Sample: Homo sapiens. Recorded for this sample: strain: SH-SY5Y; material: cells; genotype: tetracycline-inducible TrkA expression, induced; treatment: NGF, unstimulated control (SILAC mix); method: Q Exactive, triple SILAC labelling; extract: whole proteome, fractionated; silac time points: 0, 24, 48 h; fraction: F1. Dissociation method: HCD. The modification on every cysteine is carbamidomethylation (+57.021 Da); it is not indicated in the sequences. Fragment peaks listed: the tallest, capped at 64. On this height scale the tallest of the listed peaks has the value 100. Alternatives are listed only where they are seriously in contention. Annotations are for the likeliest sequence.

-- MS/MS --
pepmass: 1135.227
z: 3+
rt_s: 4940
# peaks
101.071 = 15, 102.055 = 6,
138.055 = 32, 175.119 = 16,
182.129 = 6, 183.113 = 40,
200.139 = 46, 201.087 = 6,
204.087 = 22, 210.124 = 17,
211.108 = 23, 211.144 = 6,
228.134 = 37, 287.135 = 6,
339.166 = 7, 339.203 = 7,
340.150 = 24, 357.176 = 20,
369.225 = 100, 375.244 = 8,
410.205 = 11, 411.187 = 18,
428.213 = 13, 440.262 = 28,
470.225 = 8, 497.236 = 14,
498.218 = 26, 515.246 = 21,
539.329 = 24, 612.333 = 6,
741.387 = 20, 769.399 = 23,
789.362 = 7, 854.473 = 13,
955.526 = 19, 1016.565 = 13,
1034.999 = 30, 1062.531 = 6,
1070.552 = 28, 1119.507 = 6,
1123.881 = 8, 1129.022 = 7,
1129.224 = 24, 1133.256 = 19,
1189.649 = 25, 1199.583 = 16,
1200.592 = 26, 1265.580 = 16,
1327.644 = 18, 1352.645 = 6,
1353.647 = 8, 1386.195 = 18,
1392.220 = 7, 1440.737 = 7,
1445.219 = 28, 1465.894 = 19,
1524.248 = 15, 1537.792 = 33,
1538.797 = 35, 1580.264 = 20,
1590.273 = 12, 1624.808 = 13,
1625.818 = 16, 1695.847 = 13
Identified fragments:
ion	m/z
y1	175.12
y3	369.23
y4	440.26
y5	539.33
y7	741.39
y8	854.47
y9	955.53
y10	1070.55
y11	1199.58
y12	1327.64
y13	1440.74
y14	1537.79
y14(2+)	769.40
y15	1624.81
y16	1695.85
y28(2+)	1445.22
y30(2+)	1524.25
b2	228.13
b3	357.18
b4	428.21
b5	515.25
y31-17(2+)	1580.26
b2-18	210.12
b2-17	211.11
b3-18	339.17
b3-17	340.15
b4-18	410.21
b4-17	411.19
b5-18	497.24
b5-17	498.22
b13-18	1265.58
b16-18(2+)	789.36
a1	101.07
a2	200.14
p-18(3+)	1129.22
internal EA	201.09
internal PL	211.14
internal PLQ	339.20
imm. E	102.06
y14 13C	1538.80
y15 13C	1625.82
What it could be:
#1 QVEASPSTSSAHTPSQIASPLQEDTLSDVAPPR | 99%
Monoisotopic mass: 3402.6539 Da
Explained intensity: 72%
Bonds covered: 18 of 32
Order not shown by the fragments: Q1-V2, P6-I17, S27-D28